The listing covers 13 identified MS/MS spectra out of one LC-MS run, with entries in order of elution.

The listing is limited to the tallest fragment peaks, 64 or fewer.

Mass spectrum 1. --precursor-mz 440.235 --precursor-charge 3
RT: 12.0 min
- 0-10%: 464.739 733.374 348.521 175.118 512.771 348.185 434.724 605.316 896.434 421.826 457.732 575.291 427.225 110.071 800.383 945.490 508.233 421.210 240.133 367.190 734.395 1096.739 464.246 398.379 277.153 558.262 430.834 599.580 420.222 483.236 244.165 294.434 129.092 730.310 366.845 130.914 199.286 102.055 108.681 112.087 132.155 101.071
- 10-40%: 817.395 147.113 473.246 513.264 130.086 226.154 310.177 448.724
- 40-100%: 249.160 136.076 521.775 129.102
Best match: YIPKNQHQYK 99%
Assignments: 101.071 is immonium Q, 110.071 is immonium H, 129.102 is y1-18, 130.086 is y1-17, 136.076 is immonium Y, 147.113 is y1, 226.154 is int PK, 249.160 is a2, 277.153 is b2, 310.177 is y2, 348.185 is y8^3+, 348.521 is y8^3+ iso1, 420.222 is y3-18, 421.210 is y3-17, 464.739 is y7-17^2+, 473.246 is y7^2+, 513.264 is y8-17^2+, 521.775 is y8^2+, 558.262 is y4-17, 575.291 is y4, 605.316 is int PKNQH, 733.374 is int PKNQHQ, 817.395 is y6, 945.490 is y7

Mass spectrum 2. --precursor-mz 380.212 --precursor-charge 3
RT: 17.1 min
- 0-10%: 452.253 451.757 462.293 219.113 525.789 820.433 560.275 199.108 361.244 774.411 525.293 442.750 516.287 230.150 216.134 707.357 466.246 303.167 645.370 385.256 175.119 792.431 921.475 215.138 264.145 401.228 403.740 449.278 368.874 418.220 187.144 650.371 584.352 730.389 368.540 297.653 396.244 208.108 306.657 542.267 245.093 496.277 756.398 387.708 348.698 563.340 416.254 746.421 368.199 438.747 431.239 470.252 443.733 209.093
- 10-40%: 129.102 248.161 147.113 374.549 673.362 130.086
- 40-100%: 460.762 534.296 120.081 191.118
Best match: AFNRSTTLTK 99%
Assignments: 120.081 is immonium F, 129.102 is y1-18, 130.086 is y1-17, 147.113 is y1, 187.144 is int TL-28, 191.118 is a2, 215.138 is int TL, 219.113 is b2, 230.150 is y2-18, 248.161 is y2, 361.244 is y3, 403.740 is y7^2+, 418.220 is int FNR, 451.757 is y8-18^2+, 452.253 is y8-17^2+, 460.762 is y8^2+, 462.293 is y4, 525.293 is y9-18^2+, 534.296 is y9^2+, 563.340 is y5, 650.371 is y6

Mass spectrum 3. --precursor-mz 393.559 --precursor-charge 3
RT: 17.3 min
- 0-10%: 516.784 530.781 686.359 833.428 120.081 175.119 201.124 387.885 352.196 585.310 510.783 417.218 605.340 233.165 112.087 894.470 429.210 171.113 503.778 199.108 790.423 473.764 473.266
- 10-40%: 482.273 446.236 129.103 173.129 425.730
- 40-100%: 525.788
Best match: KSLFTRPSSR 99%
Assignments: 112.087 is immonium R-17, 120.081 is immonium F, 173.129 is int SL-28, 175.119 is y1, 199.108 is b2-17, 201.124 is int SL, 352.196 is y6^2+, 387.885 is parent-17^3+, 417.218 is y7-17^2+, 425.730 is y7^2+, 429.210 is y4-17, 446.236 is y4, 473.266 is y8-18^2+, 473.764 is y8-17^2+, 482.273 is y8^2+, 516.784 is y9-18^2+, 525.788 is y9^2+, 585.310 is y5-17, 686.359 is y6-17, 833.428 is y7-17

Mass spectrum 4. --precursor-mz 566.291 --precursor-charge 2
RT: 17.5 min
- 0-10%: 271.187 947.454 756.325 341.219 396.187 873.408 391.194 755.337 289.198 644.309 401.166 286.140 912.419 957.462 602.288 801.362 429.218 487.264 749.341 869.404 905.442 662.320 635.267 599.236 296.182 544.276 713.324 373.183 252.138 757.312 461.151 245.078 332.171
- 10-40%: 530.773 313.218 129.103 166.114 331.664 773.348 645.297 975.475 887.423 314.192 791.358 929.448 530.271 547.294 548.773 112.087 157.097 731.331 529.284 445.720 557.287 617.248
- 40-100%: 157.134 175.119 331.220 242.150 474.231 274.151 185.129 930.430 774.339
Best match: ALGVEDTDRR 99%
Assignments: 112.087 is immonium R-17, 129.103 is int GV-28, 157.097 is int GV, 157.134 is a2, 175.119 is y1, 185.129 is b2, 242.150 is b3, 245.078 is int ED, 286.140 is int GVE, 314.192 is y2-17, 331.220 is y2, 331.664 is y5^2+, 341.219 is b4, 373.183 is int TDR, 396.187 is y6^2+, 401.166 is int GVED, 429.218 is y3-17, 445.720 is y7^2+, 461.151 is int EDTD, 474.231 is y8^2+, 529.284 is y4-18, 530.271 is y4-17, 530.773 is y9^2+, 547.294 is y4, 557.287 is parent-18^2+, 644.309 is y5-18, 645.297 is y5-17, 662.320 is y5, 773.348 is y6-18, 774.339 is y6-17, 791.358 is y6, 801.362 is b8, 873.408 is y7-17, 929.448 is y8-18, 930.430 is y8-17, 947.454 is y8, 957.462 is b9

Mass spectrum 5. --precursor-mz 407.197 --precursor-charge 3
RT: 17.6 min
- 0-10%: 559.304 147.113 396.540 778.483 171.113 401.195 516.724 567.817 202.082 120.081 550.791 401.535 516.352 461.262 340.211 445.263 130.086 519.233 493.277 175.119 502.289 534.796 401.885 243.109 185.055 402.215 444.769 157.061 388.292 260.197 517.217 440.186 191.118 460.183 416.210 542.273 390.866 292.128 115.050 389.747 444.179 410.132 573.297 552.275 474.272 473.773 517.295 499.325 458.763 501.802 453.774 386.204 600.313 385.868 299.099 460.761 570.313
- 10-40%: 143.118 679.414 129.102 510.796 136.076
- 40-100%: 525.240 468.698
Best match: GLLGNRNC[Carbamidomethyl]C[Carbamidomethyl]R 90%
Assignments: 143.118 is a2, 171.113 is b2, 175.119 is y1, 401.195 is parent-18^3+, 440.186 is y6^2+, 460.183 is y7-17^2+, 468.698 is y7^2+, 516.724 is y8-17^2+, 525.240 is y8^2+
Probably mixed in: SNNQVYQKLK (3+, m/z 407.89): 147.113 is y1, 202.082 is b2, 260.197 is y2, 388.292 is y3, 516.352 is y4, 679.414 is y5, 778.483 is y6

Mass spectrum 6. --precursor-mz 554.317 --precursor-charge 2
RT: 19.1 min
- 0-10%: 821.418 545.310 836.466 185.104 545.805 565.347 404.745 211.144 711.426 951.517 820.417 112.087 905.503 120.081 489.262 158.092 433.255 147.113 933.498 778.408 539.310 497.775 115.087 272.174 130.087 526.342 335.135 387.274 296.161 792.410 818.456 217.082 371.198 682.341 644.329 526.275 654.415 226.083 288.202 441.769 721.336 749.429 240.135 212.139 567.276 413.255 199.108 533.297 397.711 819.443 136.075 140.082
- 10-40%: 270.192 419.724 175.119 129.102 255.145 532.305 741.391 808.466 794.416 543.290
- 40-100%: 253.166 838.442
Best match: LRPPTPSSPR 99%
Assignments: 112.087 is immonium R-17, 158.092 is y1-17, 175.119 is y1, 199.108 is int PT, 253.166 is b2-17, 255.145 is y2-17, 270.192 is b2, 272.174 is y2, 296.161 is int PPT, 371.198 is y7^2+, 419.724 is y8^2+, 489.262 is y9-17^2+, 497.775 is y9^2+, 543.290 is y5, 545.310 is parent-18^2+, 545.805 is parent-17^2+, 565.347 is b5, 567.276 is int PPTPSS, 644.329 is y6, 741.391 is y7, 749.429 is b7, 808.466 is a8, 818.456 is b8-18, 819.443 is b8-17, 821.418 is y8-17, 836.466 is b8, 838.442 is y8

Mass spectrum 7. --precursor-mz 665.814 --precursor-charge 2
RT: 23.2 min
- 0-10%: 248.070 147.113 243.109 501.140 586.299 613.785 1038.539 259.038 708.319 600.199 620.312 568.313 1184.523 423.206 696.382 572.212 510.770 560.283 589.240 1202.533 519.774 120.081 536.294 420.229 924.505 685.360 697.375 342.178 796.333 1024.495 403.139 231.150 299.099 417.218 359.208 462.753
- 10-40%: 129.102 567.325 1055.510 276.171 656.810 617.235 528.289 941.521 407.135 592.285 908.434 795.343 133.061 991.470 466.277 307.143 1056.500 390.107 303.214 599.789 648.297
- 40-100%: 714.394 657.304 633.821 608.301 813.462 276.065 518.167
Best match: DC[Carbamidomethyl]NQVFTYRK 99%
Assignments: 120.081 is immonium F, 129.102 is y1-18, 147.113 is y1, 243.109 is int NQ, 248.070 is a2, 276.065 is b2, 303.214 is y2, 342.178 is int NQV, 390.107 is b3, 403.139 is int C[Carbamidomethyl]NQ, 462.753 is y7-17^2+, 466.277 is y3, 501.140 is b4-17, 518.167 is b4, 519.774 is y8-17^2+, 528.289 is y8^2+, 567.325 is y4, 589.240 is a5, 599.789 is y9-17^2+, 608.301 is y9^2+, 617.235 is b5, 656.810 is parent-18^2+, 657.304 is parent-17^2+, 696.382 is y5-18, 714.394 is y5, 813.462 is y6, 941.521 is y7, 1038.539 is y8-17, 1184.523 is b9

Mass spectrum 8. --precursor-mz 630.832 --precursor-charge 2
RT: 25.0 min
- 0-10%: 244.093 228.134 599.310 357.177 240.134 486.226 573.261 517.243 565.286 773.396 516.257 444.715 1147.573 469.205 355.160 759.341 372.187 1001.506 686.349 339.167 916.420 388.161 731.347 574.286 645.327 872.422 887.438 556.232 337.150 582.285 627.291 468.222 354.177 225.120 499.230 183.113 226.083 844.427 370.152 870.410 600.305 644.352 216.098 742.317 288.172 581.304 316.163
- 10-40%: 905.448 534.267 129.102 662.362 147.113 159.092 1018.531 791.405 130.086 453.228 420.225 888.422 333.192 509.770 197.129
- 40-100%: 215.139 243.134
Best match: LEINEKNSWK 99%
Assignments: 129.102 is y1-18, 130.086 is y1-17, 147.113 is y1, 159.092 is immonium W, 215.139 is a2, 216.098 is int NE-28, 225.120 is b2-18, 226.083 is int NE-18, 228.134 is int IN, 243.134 is b2, 244.093 is int NE, 316.163 is y2-17, 333.192 is y2, 339.167 is int EIN-18, 354.177 is int NEK-18, 357.177 is int EIN, 370.152 is int NSW-18, 372.187 is int NEK, 388.161 is int NSW, 420.225 is y3, 444.715 is y7-17^2+, 453.228 is y7^2+, 509.770 is y8^2+, 516.257 is y4-18, 517.243 is y4-17, 534.267 is y4, 565.286 is y9-18^2+, 574.286 is y9^2+, 644.352 is y5-18, 662.362 is y5, 773.396 is y6-18, 791.405 is y6, 887.438 is y7-18, 888.422 is y7-17, 905.448 is y7, 1001.506 is y8-17, 1018.531 is y8, 1147.573 is y9

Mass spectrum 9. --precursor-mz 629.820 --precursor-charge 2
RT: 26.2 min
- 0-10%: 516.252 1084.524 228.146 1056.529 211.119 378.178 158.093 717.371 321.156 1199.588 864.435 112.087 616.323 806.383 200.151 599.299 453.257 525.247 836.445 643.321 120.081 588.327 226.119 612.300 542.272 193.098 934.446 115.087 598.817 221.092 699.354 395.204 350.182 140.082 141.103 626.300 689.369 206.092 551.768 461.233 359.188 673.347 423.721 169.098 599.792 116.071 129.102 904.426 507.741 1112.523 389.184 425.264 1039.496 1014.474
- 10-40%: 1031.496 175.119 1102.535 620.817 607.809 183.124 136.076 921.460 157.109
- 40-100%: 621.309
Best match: RAPQYTFGYR 99%
Assignments: 112.087 is immonium R-17, 120.081 is immonium F, 136.076 is immonium Y, 141.103 is int AP-28, 157.109 is y1-18, 158.093 is y1-17, 169.098 is int AP, 175.119 is y1, 193.098 is int GY-28, 200.151 is a2, 211.119 is b2-17, 221.092 is int GY, 226.119 is int PQ, 228.146 is b2, 321.156 is y2-17, 350.182 is b6-18^2+, 359.188 is b6^2+, 378.178 is y3-17, 389.184 is int PQY, 395.204 is y3, 423.721 is b7-18^2+, 425.264 is a4, 453.257 is b4, 461.233 is b8^2+, 507.741 is y8-17^2+, 516.252 is y8^2+, 525.247 is y4-17, 542.272 is y4, 551.768 is y9^2+, 588.327 is a5, 599.299 is b5-17, 616.323 is b5, 620.817 is parent-18^2+, 621.309 is parent-17^2+, 626.300 is y5-17, 643.321 is y5, 689.369 is a6, 699.354 is b6-18, 717.371 is b6, 806.383 is y6, 836.445 is a7, 864.435 is b7, 904.426 is b8-17, 921.460 is b8, 934.446 is y7, 1014.474 is y8-17, 1031.496 is y8, 1056.529 is a9, 1084.524 is b9, 1102.535 is y9

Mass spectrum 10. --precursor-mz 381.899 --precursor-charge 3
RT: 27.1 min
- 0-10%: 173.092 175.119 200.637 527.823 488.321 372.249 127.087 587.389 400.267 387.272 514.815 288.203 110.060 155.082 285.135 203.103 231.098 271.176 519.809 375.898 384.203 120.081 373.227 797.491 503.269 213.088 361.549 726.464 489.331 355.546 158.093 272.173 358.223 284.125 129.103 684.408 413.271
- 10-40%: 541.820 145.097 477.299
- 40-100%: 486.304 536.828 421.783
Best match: ATEVRVTVLR 99%
Assignments: 145.097 is a2, 155.082 is b2-18, 158.093 is y1-17, 173.092 is b2, 175.119 is y1, 203.103 is int TE-28, 213.088 is int TE-18, 231.098 is int TE, 271.176 is y2-17, 284.125 is b3-18, 288.203 is y2, 358.223 is y9^3+, 372.249 is y6^2+, 375.898 is parent-18^3+, 387.272 is y3, 413.271 is y7-17^2+, 421.783 is y7^2+, 477.299 is y8-18^2+, 486.304 is y8^2+, 488.321 is y4, 527.823 is y9-18^2+, 536.828 is y9^2+, 587.389 is y5, 726.464 is y6-17

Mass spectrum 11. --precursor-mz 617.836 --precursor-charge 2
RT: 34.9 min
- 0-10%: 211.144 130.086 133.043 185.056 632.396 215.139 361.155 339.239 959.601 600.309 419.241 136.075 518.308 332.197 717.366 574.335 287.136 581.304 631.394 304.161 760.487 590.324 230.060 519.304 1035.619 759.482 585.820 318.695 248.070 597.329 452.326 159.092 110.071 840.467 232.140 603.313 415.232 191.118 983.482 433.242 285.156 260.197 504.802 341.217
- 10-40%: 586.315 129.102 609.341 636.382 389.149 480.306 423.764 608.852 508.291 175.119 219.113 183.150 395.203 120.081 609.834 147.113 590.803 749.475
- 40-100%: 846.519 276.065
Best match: C[Carbamidomethyl]DLPIKIYGR 99%
Assignments: 133.043 is a1, 136.075 is immonium Y, 175.119 is y1, 183.150 is int LP-28, 211.144 is int LP, 232.140 is y2, 248.070 is a2, 276.065 is b2, 318.695 is y5^2+, 339.239 is int PIK, 361.155 is a3, 389.149 is b3, 395.203 is y3, 423.764 is y7^2+, 452.326 is int LPIK, 480.306 is y8^2+, 508.291 is y4, 636.382 is y5, 840.467 is b7, 846.519 is y7, 959.601 is y8
Probably mixed in: QAFQKIVPFR (2+, m/z 617.36): 419.241 is y3, 518.308 is y4, 631.394 is y5, 759.482 is y6

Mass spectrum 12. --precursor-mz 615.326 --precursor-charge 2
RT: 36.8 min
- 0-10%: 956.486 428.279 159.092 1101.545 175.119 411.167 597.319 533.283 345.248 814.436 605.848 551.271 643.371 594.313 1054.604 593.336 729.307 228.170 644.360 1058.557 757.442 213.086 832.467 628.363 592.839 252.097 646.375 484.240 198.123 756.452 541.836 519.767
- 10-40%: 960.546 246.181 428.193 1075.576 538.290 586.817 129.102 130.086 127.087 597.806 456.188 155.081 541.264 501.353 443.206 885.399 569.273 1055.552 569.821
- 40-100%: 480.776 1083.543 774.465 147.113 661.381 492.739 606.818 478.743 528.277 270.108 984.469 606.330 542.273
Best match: GPDWLC[Carbamidomethyl]RVVK 99%
Assignments: 127.087 is a2, 129.102 is y1-18, 130.086 is y1-17, 147.113 is y1, 155.081 is b2, 159.092 is immonium W, 213.086 is int PD, 228.170 is y2-18, 246.181 is y2, 252.097 is b3-18, 270.108 is b3, 345.248 is y3, 428.193 is a4, 443.206 is b7^2+, 456.188 is b4, 480.776 is y7^2+, 492.739 is b8^2+, 501.353 is y4, 538.290 is y8^2+, 542.273 is b9^2+, 569.273 is b5, 586.817 is y9^2+, 606.818 is parent-17^2+, 644.360 is y5-17, 661.381 is y5, 729.307 is b6, 757.442 is y6-17, 774.465 is y6, 885.399 is b7, 960.546 is y7, 984.469 is b8, 1055.552 is a9, 1075.576 is y8, 1083.543 is b9

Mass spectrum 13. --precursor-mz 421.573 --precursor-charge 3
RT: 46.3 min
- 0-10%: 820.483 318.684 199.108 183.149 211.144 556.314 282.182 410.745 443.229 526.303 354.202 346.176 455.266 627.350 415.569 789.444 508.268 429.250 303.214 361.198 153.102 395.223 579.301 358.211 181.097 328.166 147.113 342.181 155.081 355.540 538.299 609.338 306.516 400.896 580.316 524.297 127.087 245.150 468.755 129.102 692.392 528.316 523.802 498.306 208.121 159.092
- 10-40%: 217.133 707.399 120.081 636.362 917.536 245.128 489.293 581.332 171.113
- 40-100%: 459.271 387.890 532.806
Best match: TPFPLAFWRK 99%
Assignments: 120.081 is immonium F, 129.102 is y1-18, 147.113 is y1, 159.092 is immonium W, 171.113 is a2, 181.097 is b2-18, 183.149 is int PL-28, 199.108 is b2, 211.144 is int PL, 217.133 is int PF-28, 245.128 is int PF, 245.150 is y3^2+, 282.182 is int PLA, 303.214 is y2, 306.516 is y7^3+, 318.684 is y4^2+, 328.166 is b3-18, 342.181 is int PFP, 346.176 is b3, 354.202 is y5^2+, 355.540 is y8^3+, 358.211 is int FPL, 387.890 is y9^3+, 410.745 is y6^2+, 415.569 is parent-18^3+, 429.250 is int FPLA, 443.229 is b4, 455.266 is int PFPL, 459.271 is y7^2+, 489.293 is y3, 524.297 is y8-17^2+, 526.303 is int PFPLA, 528.316 is a5, 532.806 is y8^2+, 538.299 is b5-18, 556.314 is b5, 581.332 is y9^2+, 609.338 is b6-18, 627.350 is b6, 636.362 is y4, 707.399 is y5, 820.483 is y6, 917.536 is y7

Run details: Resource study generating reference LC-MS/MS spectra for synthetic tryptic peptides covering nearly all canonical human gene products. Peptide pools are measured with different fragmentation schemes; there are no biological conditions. Recorded for this sample: run type: standard. The method of fragmentation was HCD. These are synthetic peptides, not a digest.